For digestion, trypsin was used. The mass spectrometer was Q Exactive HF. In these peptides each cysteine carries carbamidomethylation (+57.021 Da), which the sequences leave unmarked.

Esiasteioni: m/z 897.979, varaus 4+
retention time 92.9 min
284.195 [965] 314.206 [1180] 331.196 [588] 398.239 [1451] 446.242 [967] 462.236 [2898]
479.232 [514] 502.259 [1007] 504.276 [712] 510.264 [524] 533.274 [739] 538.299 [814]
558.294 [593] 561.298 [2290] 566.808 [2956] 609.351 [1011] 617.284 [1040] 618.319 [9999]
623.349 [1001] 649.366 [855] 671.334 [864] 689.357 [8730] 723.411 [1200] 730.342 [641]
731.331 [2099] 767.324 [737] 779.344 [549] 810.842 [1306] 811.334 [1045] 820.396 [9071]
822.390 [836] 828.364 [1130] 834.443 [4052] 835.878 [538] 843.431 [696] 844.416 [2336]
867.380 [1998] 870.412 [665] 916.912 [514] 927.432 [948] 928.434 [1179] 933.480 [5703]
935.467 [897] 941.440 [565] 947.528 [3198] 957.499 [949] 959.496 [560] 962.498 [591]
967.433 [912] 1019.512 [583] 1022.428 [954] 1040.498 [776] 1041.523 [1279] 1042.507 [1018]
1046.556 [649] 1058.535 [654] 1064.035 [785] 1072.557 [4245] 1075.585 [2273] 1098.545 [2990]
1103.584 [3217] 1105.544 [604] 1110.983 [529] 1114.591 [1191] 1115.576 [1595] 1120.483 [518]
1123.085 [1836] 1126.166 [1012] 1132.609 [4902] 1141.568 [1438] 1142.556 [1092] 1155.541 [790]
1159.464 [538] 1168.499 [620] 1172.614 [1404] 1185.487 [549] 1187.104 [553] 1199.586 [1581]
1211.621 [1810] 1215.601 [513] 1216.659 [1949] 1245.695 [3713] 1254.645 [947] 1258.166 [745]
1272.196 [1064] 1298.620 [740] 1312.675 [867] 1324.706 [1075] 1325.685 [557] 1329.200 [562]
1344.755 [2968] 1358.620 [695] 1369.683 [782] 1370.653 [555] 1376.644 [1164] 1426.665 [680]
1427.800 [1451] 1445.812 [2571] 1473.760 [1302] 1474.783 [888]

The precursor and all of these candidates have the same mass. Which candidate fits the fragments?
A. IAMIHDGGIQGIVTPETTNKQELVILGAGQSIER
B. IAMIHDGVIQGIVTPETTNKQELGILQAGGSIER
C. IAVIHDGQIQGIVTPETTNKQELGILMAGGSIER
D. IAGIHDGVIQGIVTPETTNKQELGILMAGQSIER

C: IAVIHDGQIQGIVTPETTNKQELGILMAGGSIER. Count the b and y ions that match: 2 for A, 4 for B, 28 for C and 2 for D.

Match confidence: 99%
Explained peaks:
| m/z | ion |
|---|---|
| 504.28 | y4 |
| 561.30 | y5 +G |
| 618.32 | y6 +G |
| 689.36 | y7 +A |
| 820.40 | y8 +M |
| 933.48 | y9 +L |
| 1046.56 | y10 +I |
| 1103.58 | y11 +G |
| 1216.66 | y12 +L |
| 1473.76 | y14 +QE |
| 959.50 | y18++ |
| 1072.56 | y20++ +PE |
| 1123.09 | y21++ +T |
| 1172.61 | y22++ +V |
| 284.20 | b3 +IAV |
| 649.37 | b6 +IHD |
| 834.44 | b8 +GQ |
| 947.53 | b9 +I |
| 1075.59 | b10 +Q |
| 538.30 | b10++ |
| 1132.61 | b11 +G |
| 566.81 | b11++ |
| 1245.70 | b12 +I |
| 623.35 | b12++ |
| 1344.76 | b13 +V |
| 1445.81 | b14 +T |
| 723.41 | b14++ |
| 1187.10 | b22++ |
| 1064.04 | y20-NH3++ |
| 1312.68 | y25-H2O++ |
| 1114.59 | b11-H2O |
| 1115.58 | b11-NH3 |
| 558.29 | b11-NH3++ |
| 1427.80 | b14-H2O |
| 314.21 | int. IVT |
| 398.24 | int. QGIV |
| 671.33 | int. PETTNK |